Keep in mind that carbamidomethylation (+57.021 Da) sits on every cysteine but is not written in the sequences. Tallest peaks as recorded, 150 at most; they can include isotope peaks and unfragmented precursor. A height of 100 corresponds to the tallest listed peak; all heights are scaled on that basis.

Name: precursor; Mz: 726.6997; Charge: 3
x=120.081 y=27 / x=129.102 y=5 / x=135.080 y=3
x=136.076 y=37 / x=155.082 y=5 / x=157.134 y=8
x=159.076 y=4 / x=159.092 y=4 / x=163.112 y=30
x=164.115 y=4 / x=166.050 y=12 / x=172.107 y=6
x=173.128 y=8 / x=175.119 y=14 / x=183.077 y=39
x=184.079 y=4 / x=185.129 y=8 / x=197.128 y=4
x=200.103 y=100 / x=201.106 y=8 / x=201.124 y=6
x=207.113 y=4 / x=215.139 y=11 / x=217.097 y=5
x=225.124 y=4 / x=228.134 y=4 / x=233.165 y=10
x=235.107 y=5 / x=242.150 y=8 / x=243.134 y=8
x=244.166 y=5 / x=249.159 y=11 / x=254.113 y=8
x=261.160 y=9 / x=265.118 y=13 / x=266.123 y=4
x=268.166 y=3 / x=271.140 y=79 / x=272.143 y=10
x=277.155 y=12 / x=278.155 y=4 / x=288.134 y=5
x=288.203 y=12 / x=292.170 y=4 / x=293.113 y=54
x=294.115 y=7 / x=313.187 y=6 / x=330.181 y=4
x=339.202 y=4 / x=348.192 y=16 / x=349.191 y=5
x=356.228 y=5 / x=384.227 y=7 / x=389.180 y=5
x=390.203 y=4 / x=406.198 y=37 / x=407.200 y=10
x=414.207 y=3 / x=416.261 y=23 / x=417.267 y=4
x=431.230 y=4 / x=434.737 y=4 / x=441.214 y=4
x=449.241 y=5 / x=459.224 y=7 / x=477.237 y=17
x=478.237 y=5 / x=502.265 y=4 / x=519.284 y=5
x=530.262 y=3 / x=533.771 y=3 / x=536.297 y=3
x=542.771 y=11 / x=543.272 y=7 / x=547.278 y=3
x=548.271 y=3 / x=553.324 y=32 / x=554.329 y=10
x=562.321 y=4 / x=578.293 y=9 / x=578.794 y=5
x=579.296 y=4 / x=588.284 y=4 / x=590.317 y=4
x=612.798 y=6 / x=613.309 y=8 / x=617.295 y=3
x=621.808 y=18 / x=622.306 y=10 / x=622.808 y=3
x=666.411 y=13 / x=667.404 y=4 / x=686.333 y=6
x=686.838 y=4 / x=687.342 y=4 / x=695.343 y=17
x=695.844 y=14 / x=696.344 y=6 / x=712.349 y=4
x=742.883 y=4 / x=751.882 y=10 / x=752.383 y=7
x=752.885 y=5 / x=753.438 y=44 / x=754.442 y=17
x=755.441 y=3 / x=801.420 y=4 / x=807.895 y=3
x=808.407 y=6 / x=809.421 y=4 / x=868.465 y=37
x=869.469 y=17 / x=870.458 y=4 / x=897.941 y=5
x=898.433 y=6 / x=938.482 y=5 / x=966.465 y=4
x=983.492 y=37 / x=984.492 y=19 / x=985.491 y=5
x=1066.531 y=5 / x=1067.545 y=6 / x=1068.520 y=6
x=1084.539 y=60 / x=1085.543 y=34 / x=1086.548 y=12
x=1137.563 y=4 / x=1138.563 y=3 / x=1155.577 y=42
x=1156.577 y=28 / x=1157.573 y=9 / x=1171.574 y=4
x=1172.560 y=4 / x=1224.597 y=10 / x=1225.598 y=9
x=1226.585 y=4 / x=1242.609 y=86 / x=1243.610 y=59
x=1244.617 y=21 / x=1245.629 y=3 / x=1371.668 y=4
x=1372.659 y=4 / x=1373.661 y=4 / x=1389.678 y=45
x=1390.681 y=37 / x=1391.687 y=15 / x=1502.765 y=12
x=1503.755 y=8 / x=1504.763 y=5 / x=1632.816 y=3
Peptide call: AQALYELFSATDDSLHQLR - 99%
Modified residues: none | Elemental formula: C96H148N26O32 | Precursor mass error: +0.9 ppm | Backbone bonds with an ion: 16 of 18 | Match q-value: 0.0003 | Protein: Squalene monooxygenase (SQLE, Q14534) | Precursor neutral mass: 2177.077 Da | Peptide ends: one end was not made by the enzyme
Ions assigned: 175.119 y1, 288.203 y2, 416.261 y3, 553.324 y4, 666.411 y5, 753.438 y6, 868.465 y7, 434.737 y7^2+, 983.492 y8, 1084.539 y9, 542.771 y9^2+, 1155.577 y10, 578.293 y10^2+, 1242.609 y11, 621.808 y11^2+, 1389.678 y12, 695.343 y12^2+, 1502.765 y13, 751.882 y13^2+, 897.941 y15^2+, 200.103 b2, 271.140 b3, 384.227 b4, 536.297 y4-NH3, 966.465 y8-NH3, 1066.531 y9-H2O, 533.771 y9-H2O^2+, 1137.563 y10-H2O, 1224.597 y11-H2O, 612.798 y11-H2O^2+, 1371.668 y12-H2O, 686.333 y12-H2O^2+, 742.883 y13-H2O^2+, 807.895 y14-NH3^2+, 183.077 b2-NH3, 254.113 b3-NH3, 530.262 b5-NH3, 172.107 a2, 356.228 a4, 157.134 internal AL-CO, 159.076 internal SA, 173.128 internal SL-CO, 185.129 internal AL, 201.124 internal SL, 207.113 internal FS-CO, 215.139 internal EL-CO, 217.097 internal FS-H2O, 225.124 internal EL-H2O, 233.165 internal LF-CO, 235.107 internal FS, 242.150 internal QL, 243.134 internal EL, 249.159 internal LY-CO, 261.160 internal LF, 265.118 internal YE-CO, 266.123 internal HQ, 277.155 internal LY, 293.113 internal YE, 313.187 internal QAL, 348.192 internal ALY, 390.203 internal ELF, 406.198 internal LYE, 477.237 internal ALYE, 519.284 internal LYEL, 120.081 Imm-F, 136.076 Imm-Y, 184.079 b2-NH3 isotope, 201.106 b2 isotope, 272.143 b3 isotope, 278.155 internal LY isotope, 294.115 internal YE isotope, 407.200 internal LYE isotope, 417.267 y3 isotope, 478.237 internal ALYE isotope, 543.272 y9^2+ isotope, 554.329 y4 isotope, 578.794 y10^2+ isotope, 579.296 y10^2+ 2nd isotope, 622.306 y11^2+ isotope, 622.808 y11^2+ 2nd isotope, 686.838 y12-H2O^2+ isotope, 687.342 y12-H2O^2+ 2nd isotope, 695.844 y12^2+ isotope, 696.344 y12^2+ 2nd isotope, 752.383 y13^2+ isotope, 752.885 y13^2+ 2nd isotope, 754.442 y6 isotope, 755.441 y6 2nd isotope, 869.469 y7 isotope, 984.492 y8 isotope, 985.491 y8 2nd isotope, 1085.543 y9 isotope, 1086.548 y9 2nd isotope, 1138.563 y10-H2O isotope, 1156.577 y10 isotope, 1157.573 y10 2nd isotope, 1225.598 y11-H2O isotope, 1243.610 y11 isotope, 1244.617 y11 2nd isotope, 1245.629 y11 3rd isotope, 1372.659 y12-H2O isotope, 1373.661 y12-H2O 2nd isotope, 1390.681 y12 isotope, 1391.687 y12 2nd isotope

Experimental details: The sample analysed here came from Homo sapiens. The study asks how the antiviral protein viperin affects cholesterol biosynthesis and which proteins it binds. FLAG-tagged viperin or empty vector was expressed in HEK293T cells, and anti-FLAG immunoprecipitates were analysed by label-free proteomics in triplicate to define the viperin interactome. Conditions of this sample: strain: HEK293T; material: cells; genotype: 3x-FLAG-viperin overexpression; treatment: anti-FLAG pull-down; extract: anti-FLAG immunoprecipitation. Peptides were produced with trypsin as the protease. Note that the data were acquired on Orbitrap Fusion with HCD fragmentation.